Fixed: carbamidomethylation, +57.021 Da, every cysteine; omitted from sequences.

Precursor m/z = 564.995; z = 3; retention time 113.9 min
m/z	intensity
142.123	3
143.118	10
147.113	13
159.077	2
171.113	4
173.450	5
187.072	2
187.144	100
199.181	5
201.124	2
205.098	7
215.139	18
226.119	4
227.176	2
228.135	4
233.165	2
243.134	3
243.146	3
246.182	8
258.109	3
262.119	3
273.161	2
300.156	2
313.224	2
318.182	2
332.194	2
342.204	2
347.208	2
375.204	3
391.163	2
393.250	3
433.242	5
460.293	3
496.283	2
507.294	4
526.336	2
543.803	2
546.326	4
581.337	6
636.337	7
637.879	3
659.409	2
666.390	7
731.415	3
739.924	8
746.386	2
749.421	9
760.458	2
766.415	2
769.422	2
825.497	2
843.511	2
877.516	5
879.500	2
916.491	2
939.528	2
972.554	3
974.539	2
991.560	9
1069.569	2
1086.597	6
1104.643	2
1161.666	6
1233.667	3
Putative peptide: TLFGLGLNKIENFVK
How sure: 0.99
Modified residues: none
Monoisotopic mass: 1691.9610 Da
Protein match: Polysaccharide chain length determinant N-terminal domain-containing protein (HMPREF0397_1961, D5RFH6)
Species: Fusobacterium nucleatum
Assignments: int(GL-CO) = 143.118, y1 = 147.113, int(GL) = 171.113, a2 = 187.144, int(FG) = 205.098, b2 = 215.139, int(LN) = 228.135, int(IE) = 243.134, int(NK) = 243.146, y2 = 246.182, int(NF) = 262.119, int(LFG) = 318.182, int(FGLG) = 375.204, int(ENF) = 391.163, y3 = 393.250, y8 2+ = 496.283, y4 = 507.294, y10 2+ = 581.337, y5 = 636.337, y11 2+ = 637.879, y12 2+ = 666.390, y6-H2O = 731.415, y13 2+ = 739.924, y6 = 749.421, y7 = 877.516, y8-NH3 = 974.539, y8 = 991.560, y9 = 1104.643, y10 = 1161.666

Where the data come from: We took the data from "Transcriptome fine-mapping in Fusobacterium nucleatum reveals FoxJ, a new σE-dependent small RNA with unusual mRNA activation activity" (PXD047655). The sample was sourced from Fusobacterium nucleatum subsp. nucleatum ATCC 23726. Conditions of this sample: strain: ATCC 23726; material: cells; genome: NZ_CP028109.1. The protein sample was treated with trypsin for digestion. Acquisition: HCD on Orbitrap Fusion.